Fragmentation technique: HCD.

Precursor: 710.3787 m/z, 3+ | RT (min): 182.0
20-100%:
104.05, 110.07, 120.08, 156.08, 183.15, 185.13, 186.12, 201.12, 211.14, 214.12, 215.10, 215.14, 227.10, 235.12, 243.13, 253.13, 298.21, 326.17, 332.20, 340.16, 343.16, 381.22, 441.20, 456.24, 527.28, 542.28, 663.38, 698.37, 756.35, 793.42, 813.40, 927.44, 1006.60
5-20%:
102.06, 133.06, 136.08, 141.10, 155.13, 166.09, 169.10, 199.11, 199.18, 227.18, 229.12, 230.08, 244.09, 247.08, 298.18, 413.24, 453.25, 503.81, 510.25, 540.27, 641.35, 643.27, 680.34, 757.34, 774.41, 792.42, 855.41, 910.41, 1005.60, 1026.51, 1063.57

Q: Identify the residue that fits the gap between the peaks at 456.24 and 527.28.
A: The spacing comes out at 71.04. That corresponds to alanine (A), residue mass 71.04.

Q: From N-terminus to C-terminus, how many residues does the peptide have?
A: It contains 20 residues.

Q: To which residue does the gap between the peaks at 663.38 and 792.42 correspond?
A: Delta = 129.04; match: glutamate (E) (residue mass 129.04).

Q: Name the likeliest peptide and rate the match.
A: NVELAPEVDVGTLEPLLSPH, confident, 99%

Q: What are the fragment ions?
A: {"102.06": "immonium E", "110.07": "immonium H", "156.08": "y1", "186.12": "a2", "214.12": "b2", "235.12": "y2-H2O", "253.13": "y2", "298.18": "int. LSP", "326.17": "int. PEV", "332.20": "y6(2+)", "340.16": "y3", "343.16": "b3", "413.24": "int. VELA", "441.20": "int. PEVD", "453.25": "y4", "456.24": "b4", "510.25": "b5-NH3", "527.28": "b5", "540.27": "int. PEVDV", "663.38": "y6", "774.41": "y7-H2O", "792.42": "y7", "1063.57": "y10"}

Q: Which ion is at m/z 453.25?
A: What appears at m/z 453.25 is y4, namely the last 4 residues (LSPH), charge 1+.

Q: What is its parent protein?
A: Exocyst complex component 3 (EXOC3, O60645), residues 355 to 374.

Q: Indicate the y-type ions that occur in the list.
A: y1, y2, y3, y4, y6, y7 and y10.